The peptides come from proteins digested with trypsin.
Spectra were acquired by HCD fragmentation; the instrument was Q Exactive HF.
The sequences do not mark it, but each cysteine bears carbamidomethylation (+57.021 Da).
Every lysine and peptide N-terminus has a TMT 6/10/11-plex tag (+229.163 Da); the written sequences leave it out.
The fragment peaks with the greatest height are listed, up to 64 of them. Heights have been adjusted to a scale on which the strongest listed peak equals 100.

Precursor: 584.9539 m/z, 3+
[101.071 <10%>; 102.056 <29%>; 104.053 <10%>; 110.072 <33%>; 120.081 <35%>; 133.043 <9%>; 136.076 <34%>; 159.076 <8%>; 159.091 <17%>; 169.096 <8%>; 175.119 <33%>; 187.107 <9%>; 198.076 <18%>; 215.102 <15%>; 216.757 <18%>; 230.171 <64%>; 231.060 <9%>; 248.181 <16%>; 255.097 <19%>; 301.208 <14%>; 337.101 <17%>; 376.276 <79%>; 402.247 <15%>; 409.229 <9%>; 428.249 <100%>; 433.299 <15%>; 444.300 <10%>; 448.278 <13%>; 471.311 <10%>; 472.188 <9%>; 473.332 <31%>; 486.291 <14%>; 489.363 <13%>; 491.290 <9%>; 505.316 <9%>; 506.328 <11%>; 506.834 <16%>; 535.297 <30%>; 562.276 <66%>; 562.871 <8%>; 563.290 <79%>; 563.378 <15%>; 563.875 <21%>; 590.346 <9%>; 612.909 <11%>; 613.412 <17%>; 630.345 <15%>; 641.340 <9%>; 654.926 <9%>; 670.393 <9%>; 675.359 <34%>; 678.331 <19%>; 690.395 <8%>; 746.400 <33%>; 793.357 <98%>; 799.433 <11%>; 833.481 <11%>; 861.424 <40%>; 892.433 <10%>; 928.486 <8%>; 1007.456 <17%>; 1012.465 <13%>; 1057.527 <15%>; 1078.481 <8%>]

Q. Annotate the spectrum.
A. {"y1 +R": 175.12, "y3 +NL": 402.25, "y4 +C": 562.28, "y5 +L": 675.36, "y6 +A": 746.40, "y7 +D": 861.42, "b1 +A": 301.21, "b2 +F": 448.28, "b4 +DN(deam)": 678.33, "b5 +D": 793.36, "b6 +V": 892.43, "b7 +D": 1007.46, "b8 +A": 1078.48, "immonium F": 120.08, "immonium C(cam)": 133.04, "intact tag": 230.17}

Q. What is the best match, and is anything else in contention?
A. AFDN(deam)DVDALCNLR 98%

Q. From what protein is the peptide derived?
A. Propionyl-CoA carboxylase beta chain, mitochondrial (Pccb, P07633), residues 262 to 274.